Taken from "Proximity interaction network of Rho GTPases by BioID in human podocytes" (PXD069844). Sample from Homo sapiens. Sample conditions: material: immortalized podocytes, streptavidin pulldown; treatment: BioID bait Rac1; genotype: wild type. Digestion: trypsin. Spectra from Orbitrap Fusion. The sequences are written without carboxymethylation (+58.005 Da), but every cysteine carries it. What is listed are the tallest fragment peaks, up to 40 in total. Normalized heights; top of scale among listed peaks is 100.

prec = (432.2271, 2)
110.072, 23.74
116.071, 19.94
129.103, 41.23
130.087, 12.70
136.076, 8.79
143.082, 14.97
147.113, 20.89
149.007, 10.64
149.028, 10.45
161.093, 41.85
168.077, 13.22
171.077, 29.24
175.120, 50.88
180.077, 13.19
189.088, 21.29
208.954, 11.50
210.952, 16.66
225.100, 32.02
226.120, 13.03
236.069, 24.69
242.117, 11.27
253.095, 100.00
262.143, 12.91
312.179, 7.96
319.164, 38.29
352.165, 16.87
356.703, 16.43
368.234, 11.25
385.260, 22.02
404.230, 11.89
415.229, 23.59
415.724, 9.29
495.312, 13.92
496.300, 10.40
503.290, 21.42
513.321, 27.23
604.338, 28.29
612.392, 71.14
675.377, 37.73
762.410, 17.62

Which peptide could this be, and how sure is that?
TSATALGDK 99%

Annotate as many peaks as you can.
161.093 a(2) | 129.103 y(1)-H2O | 319.164 y(3) | 675.377 y(7) | 171.077 b(2)-H2O | 604.338 y(6) | 415.229 y(4)-NH3 | 503.290 y(5) | 189.088 b(2) | 147.113 y(1) | 762.410 y(8) | 262.143 y(2) | 130.087 y(1)-NH3 | 242.117 b(3)-H2O

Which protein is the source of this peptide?
Elongin-A (ELOA, Q14241), residues 426 to 434.

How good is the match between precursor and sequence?
The m/z calculates to 432.2271, so the error is 0.0 ppm.

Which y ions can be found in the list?
y1, y2, y3, y5, y6, y7 and y8.

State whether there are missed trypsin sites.
None.